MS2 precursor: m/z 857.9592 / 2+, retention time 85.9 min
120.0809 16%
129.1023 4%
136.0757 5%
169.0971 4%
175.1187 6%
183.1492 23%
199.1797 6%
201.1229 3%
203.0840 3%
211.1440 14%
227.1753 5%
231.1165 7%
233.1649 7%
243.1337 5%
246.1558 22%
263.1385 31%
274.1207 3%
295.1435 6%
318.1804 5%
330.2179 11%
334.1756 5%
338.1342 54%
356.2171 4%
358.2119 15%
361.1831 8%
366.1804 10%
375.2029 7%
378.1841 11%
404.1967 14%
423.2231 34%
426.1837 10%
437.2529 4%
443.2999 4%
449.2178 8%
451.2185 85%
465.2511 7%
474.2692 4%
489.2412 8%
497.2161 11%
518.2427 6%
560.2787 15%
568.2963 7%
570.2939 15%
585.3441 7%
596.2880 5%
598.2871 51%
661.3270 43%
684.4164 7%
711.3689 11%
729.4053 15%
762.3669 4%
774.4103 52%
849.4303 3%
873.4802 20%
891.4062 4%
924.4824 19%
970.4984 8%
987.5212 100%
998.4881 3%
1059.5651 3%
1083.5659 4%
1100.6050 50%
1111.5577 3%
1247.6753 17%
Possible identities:
  QEPLFINVITAQDAR [almost certain]
Modified residues: none
Molecular formula: C76H123N21O24
Calculated monoisotopic mass: 1713.9050 Da
Precursor mass error: -0.7 ppm
Intensity explained: 69%
Bond coverage: 12 of 14
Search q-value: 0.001
Protein's organism: Psylliodes chrysocephalus
Ions assigned:
| m/z | ion |
|---|---|
| 120.0809 | immonium F |
| 175.1187 | y1+ |
| 183.1492 | int PL-CO |
| 211.1440 | int PL |
| 246.1558 | y2+ |
| 338.1342 | b3-NH3+ |
| 358.2119 | int PLF |
| 361.1831 | y3+ |
| 375.2029 | int FIN |
| 451.2185 | b4-NH3+ |
| 474.2692 | int FINV |
| 489.2412 | y4+ |
| 560.2787 | y5+ |
| 598.2871 | b5-NH3+ |
| 661.3270 | y6+ |
| 711.3689 | b6-NH3+ |
| 729.4053 | y13++ |
| 774.4103 | y7+ |
| 873.4802 | y8+ |
| 924.4824 | b8-NH3+ |
| 970.4984 | y9-NH3+ |
| 987.5212 | y9+ |
| 1100.6050 | y10+ |
| 1247.6753 | y11+ |

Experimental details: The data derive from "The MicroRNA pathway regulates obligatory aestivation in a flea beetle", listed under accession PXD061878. This one is from Psylliodes chrysocephalus. Experimental condition: material: whole body, adult females (pool of 4). Proteins were proteolysed with trypsin. Setup: Q Exactive, HCD.